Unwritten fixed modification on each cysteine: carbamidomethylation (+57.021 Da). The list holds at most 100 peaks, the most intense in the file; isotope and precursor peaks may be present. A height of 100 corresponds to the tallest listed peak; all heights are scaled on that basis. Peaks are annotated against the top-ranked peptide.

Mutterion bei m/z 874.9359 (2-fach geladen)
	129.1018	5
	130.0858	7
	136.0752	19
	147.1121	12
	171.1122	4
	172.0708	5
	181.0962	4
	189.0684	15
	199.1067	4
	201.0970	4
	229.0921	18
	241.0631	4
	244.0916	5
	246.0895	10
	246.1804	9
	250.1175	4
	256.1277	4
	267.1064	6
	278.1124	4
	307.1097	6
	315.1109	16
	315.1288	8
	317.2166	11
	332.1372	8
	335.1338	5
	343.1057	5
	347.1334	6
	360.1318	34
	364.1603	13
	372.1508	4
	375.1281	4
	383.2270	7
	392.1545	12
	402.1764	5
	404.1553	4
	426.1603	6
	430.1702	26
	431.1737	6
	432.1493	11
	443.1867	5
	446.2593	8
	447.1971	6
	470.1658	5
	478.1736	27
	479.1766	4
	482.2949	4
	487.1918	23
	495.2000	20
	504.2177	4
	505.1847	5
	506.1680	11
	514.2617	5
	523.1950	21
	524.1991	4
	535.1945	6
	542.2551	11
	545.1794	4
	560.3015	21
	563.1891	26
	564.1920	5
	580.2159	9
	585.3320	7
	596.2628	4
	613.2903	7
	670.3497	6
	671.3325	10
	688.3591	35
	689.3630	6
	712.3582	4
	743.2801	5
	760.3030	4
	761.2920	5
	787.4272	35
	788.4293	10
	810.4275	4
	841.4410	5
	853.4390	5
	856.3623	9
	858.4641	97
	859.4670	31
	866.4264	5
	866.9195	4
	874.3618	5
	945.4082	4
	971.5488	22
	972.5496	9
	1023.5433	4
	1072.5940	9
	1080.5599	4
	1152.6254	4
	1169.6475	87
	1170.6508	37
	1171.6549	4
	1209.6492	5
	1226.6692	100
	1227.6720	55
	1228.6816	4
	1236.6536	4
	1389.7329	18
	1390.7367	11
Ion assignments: 147.11 = y1; 246.18 = y2; 317.22 = y3; 446.26 = y4; 560.30 = y5; 688.36 = y6; 787.43 = y7; 858.46 = y8; 971.55 = y9; 1072.59 = y10; 1169.65 = y11; 585.33 = y11^2; 1226.67 = y12; 1389.73 = y13; 189.07 = b2; 246.09 = b3; 360.13 = b4; 523.20 = b5; 580.22 = b6; 129.10 = y1-H2O; 130.09 = y1-NH3; 670.35 = y6-H2O; 671.33 = y6-NH3; 841.44 = y8-NH3; 1152.63 = y11-NH3; 1209.65 = y12-NH3; 343.11 = b4-NH3; 505.18 = b5-H2O; 506.17 = b5-NH3; 563.19 = b6-NH3; 760.30 = b8-H2O; 761.29 = b8-NH3; 945.41 = b10-NH3; 332.14 = a4; 495.20 = a5; 866.43 = parent-NH3^2; 171.11 = internal AV; 172.07 = internal GN; 181.10 = internal PT-H2O; 199.11 = internal PT; 229.09 = internal GGN; 244.09 = internal NE; 250.12 = internal NY-CO; 256.13 = internal GPT; 278.11 = internal NY; 315.13 = internal NEA; 335.13 = internal GNY; 372.15 = internal QNE; 383.23 = internal PTIA; 392.15 = internal GGNY; 443.19 = internal QNEA; 482.29 = internal PTIAV; 136.08 = imm Y; 524.20 = b5+i; 564.19 = b6-NH3+i; 689.36 = y6+i; 788.43 = y7+i; 859.47 = y8+i; 972.55 = y9+i; 1170.65 = y11+i; 1171.65 = y11+2i; 1227.67 = y12+i; 1228.68 = y12+2i; 1390.74 = y13+i
Top candidate: MGGNYGPTIAVQNEAVK
Probability correct: 99%
Molecular formula: C75H121N21O25S
Calculated monoisotopic mass: 1747.8563 Da
Precursor mass error: +0.5 ppm
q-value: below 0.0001
Protein: Branched-chain-amino-acid aminotransferase (BCAT2, A0A671XD21)
Species: Sparus aurata
Neutral mass: 1747.857 Da
Residues whose order the peaks leave open: M1-G2

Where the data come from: Organism(s): Sparus aurata. Gilthead seabream were exposed to mild and more intense levels of different stressors (overcrowding, repeated net-handling, hypoxia) in triplicate tanks, with four fish per tank sampled. Skin mucus proteomes were profiled by shotgun proteomics to find minimally invasive stress biomarkers and stress-related pathway changes. The peptides result from digestion with trypsin. Spectra from Q Exactive.